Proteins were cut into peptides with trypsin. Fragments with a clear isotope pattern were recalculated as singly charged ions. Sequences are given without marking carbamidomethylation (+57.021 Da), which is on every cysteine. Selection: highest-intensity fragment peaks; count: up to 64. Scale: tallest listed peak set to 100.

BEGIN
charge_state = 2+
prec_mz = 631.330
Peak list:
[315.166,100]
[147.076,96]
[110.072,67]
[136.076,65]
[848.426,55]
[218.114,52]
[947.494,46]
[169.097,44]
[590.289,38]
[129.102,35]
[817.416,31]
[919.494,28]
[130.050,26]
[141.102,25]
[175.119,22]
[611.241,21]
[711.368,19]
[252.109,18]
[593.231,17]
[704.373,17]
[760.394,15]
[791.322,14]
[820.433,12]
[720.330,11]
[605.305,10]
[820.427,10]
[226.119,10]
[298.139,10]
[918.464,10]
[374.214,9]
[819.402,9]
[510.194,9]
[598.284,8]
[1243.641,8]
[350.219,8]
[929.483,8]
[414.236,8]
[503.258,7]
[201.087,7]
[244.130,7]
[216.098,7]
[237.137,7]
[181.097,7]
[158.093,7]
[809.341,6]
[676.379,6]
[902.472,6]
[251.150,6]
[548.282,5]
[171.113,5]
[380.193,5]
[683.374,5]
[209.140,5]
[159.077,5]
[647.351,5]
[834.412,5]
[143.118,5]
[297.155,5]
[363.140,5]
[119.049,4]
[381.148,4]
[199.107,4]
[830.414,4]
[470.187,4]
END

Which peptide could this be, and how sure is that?
KDGPAEIHVPAQ (very high, 99%)

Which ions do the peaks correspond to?
315.166 -> y3 | 147.076 -> y1 | 110.072 -> imm. H | 848.426 -> b8 | 218.114 -> y2 | 947.494 -> b9 | 169.097 -> internal PA | 919.494 -> a9 | 130.050 -> y1-NH3 | 141.102 -> internal PA-CO | 711.368 -> b7 | 820.433 -> a8 | 226.119 -> b2-H2O | 298.139 -> y3-NH3 | 598.284 -> b6 | 350.219 -> internal IHV | 929.483 -> b9-H2O | 414.236 -> y4 | 201.087 -> y2-NH3 | 244.130 -> b2 | 237.137 -> internal HV | 251.150 -> internal IH | 548.282 -> internal PAEIH | 380.193 -> b4-H2O | 683.374 -> a7 | 209.140 -> internal HV-CO | 647.351 -> y6-NH3 | 297.155 -> y3-H2O | 830.414 -> b8-H2O

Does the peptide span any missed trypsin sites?
1 found, after K1.

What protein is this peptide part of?
SFRICE_000186 (SFRICE_000186, A0A2H1W1R2, Spodoptera frugiperda), residues 705 to 716; the same sequence is also encoded elsewhere (other genes: 1).

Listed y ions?
y1, y2, y3 and y4.

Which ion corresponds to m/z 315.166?
Peak at m/z 315.166, assigned y3: the last 3 residues (PAQ), charge 1+.